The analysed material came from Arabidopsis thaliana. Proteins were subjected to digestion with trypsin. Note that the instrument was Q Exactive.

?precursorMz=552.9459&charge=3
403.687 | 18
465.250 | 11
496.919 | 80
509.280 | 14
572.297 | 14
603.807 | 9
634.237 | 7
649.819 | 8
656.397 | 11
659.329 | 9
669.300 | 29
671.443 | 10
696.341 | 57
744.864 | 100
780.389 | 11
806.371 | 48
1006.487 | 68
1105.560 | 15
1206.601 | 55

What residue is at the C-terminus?
Lysine (K)

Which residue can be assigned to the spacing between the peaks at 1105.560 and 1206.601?
The residue mass of threonine (T) is 101.048, which matches the gap of 101.041.

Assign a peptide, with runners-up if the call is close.
PAPGQTVTVHC(+57.02)TGFGK
Match confidence: 99%

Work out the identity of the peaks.
y5 at 509.280, y6 at 669.300, y7 at 806.371, y7^2+ at 403.687, y9 at 1006.487, y10 at 1105.560, y11 at 1206.601, y11^2+ at 603.807, y13^2+ at 696.341, y14^2+ at 744.864, y14^3+ at 496.919, y15^2+ at 780.389, y12-17^2+ at 659.329